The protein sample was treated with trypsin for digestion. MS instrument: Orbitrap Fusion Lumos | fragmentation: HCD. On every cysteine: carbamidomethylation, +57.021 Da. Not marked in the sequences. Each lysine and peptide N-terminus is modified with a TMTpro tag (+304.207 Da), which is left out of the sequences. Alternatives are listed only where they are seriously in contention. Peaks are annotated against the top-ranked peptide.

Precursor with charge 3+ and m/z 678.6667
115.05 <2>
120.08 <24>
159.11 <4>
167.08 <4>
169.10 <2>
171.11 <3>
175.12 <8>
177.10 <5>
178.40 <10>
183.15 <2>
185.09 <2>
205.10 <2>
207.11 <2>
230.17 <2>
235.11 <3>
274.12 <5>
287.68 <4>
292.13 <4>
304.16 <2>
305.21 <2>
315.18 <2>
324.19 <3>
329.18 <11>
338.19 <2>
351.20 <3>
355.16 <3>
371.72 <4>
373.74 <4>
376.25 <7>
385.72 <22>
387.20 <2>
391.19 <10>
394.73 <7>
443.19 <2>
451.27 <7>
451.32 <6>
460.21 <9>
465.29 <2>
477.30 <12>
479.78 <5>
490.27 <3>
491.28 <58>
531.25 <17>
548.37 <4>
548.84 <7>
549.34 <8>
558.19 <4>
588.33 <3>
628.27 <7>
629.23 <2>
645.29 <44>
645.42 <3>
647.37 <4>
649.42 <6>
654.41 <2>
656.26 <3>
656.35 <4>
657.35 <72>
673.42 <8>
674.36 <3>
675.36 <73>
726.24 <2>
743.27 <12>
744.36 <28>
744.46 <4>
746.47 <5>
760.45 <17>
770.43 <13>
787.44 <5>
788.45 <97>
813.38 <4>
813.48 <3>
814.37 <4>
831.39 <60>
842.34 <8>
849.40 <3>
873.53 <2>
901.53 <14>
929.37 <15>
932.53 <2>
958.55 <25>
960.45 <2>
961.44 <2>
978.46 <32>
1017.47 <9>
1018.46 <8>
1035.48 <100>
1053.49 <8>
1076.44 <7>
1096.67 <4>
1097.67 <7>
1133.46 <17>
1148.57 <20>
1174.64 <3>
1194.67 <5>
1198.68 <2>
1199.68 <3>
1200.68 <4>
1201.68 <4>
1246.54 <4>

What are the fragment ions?
120.08 (imm(F)), 167.08 (int. PS-H2O), 171.11 (int. LG), 175.12 (y1), 177.10 (int. GF-CO), 185.09 (int. PS), 205.10 (int. GF), 207.11 (int. FS-CO), 235.11 (int. FS), 274.12 (int. GFS-H2O), 292.13 (int. GFS), 304.16 (y2), 305.21 (intact tag), 376.25 (b1), 391.19 (y3), 460.21 (y4-H3PO4), 491.28 (b2), 531.25 (y5-H3PO4), 558.19 (y4), 588.33 (b3), 629.23 (y5), 645.29 (y6-H3PO4), 647.37 (a4), 657.35 (b4-H2O), 675.36 (b4), 726.24 (y6-NH3), 743.27 (y6), 744.36 (y7-H3PO4), 760.45 (a5), 770.43 (b5-H2O), 788.45 (b5), 831.39 (y8-H3PO4), 842.34 (y7), 873.53 (a6), 901.53 (b6), 929.37 (y8), 958.55 (b7), 978.46 (y9-H3PO4), 1035.48 (y10-H3PO4), 1076.44 (y9), 1133.46 (y10), 1148.57 (y11-H3PO4), 1174.64 (b9-H2O), 1246.54 (y11)

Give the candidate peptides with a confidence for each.
ADPSLLGFSVNAS[+79.9663]SER
ID confidence: 90%
Could also be: ADPSLLGFSVNASS[+79.9663]ER (5%)
The doubt is over which residue is modified.

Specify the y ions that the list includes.
y1, y2, y3, y4, y5, y6, y7, y8, y9, y10 and y11.

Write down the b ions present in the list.
b1, b2, b3, b4, b5, b6 and b7.

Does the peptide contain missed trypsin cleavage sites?
No.